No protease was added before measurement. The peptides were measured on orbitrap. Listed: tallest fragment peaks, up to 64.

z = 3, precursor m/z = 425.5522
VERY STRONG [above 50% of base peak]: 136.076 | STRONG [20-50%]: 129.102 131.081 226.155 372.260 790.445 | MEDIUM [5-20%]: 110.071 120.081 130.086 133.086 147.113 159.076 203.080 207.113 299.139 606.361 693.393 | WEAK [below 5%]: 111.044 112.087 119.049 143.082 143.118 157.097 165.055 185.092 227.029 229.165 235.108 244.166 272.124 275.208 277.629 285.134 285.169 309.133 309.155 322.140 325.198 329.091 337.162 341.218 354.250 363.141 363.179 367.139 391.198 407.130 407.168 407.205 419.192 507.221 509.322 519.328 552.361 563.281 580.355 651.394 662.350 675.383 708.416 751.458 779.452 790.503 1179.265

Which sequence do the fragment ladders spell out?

Since the precursor at m/z 425.5522 has charge 3+, its neutral mass is 1273.635 Da.

y ladder as read from the C-terminus, with water plus a proton (19.018) as the base:
y1 147.113: +128.095 = K
y2 275.208: +128.095 = K
y3 372.260: +97.052 = P
y4 519.328: +147.068 = F
y5 606.361: +87.033 = S
y6 693.393: +87.032 = S
y7 790.445: +97.052 = P
From the last y ion to the whole peptide (MH+): 484.20 = a gap, not read here

From the N-terminus, the b series, with one proton (1.007) as its origin:
b2 159.076: +158.069 = possibly A + S, or G + T
b3 322.140: +163.064 = Y

Given the precursor mass, the b ion at 322.140 and the y ion at 790.445 break bonds that are 163.06 apart: Y

Result: (158.069 Da)YYPSSFPKK, incomplete where a mass is shown.

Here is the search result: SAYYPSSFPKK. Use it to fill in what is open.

SA weighs 158.069, for the gap of 158.069.
Its calculated mass is 1273.634 Da, and the precursor gives 1273.635.

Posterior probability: 99%
Peak annotations: imm(F) (120.081), y1-H2O+ (129.102), y1-NH3+ (130.086), a2+ (131.081), imm(Y) (136.076), y1+ (147.113), internal PS-CO (157.097), b2+ (159.076), internal PS (185.092), internal AY-CO (207.113), internal PK (226.155), internal AY (235.108), internal PSS (272.124), y2+ (275.208), b3+ (322.140), y3-H2O+ (354.250), y3+ (372.260), internal PSSF (419.192), y4+ (519.328), y5+ (606.361), y6-H2O+ (675.383), y6+ (693.393), y7+ (790.445)